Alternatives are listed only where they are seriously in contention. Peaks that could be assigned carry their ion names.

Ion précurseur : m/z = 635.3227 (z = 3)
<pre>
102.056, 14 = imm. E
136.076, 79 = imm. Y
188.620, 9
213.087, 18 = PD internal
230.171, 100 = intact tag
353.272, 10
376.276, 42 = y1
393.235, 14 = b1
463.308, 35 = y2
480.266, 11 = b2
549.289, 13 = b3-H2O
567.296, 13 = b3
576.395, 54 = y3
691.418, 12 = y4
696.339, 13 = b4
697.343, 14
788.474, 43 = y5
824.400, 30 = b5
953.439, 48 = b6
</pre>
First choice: [TMT6plex]-YSSEQEYPDLSK[TMT6plex]
Certainty: 0.99
Next best: none in contention
Chemical formula: C79[13C]8H132N16[15N]2O29 | Error: -8.1 ppm | Intensity explained: 94% | Cleavages seen: 11 of 11 | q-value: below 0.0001 | Protein: Creatine kinase, brain a isoform X2 (ckba, A0AC58H1L3) | Protein positions: 14-25 | Organism: Danio rerio | Observed mass: 1902.946 Da | Order taken from the database: none

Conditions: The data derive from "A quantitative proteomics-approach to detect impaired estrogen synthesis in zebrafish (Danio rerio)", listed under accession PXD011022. Organism: Danio rerio. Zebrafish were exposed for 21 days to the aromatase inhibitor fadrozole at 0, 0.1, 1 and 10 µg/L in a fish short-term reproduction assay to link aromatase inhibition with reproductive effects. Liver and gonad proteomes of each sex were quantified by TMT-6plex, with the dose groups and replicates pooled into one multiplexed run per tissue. Experimental condition: material: testis; time: 21 days exposure. Enzyme used for proteolysis: trypsin. Mass spectrometer used: Q Exactive.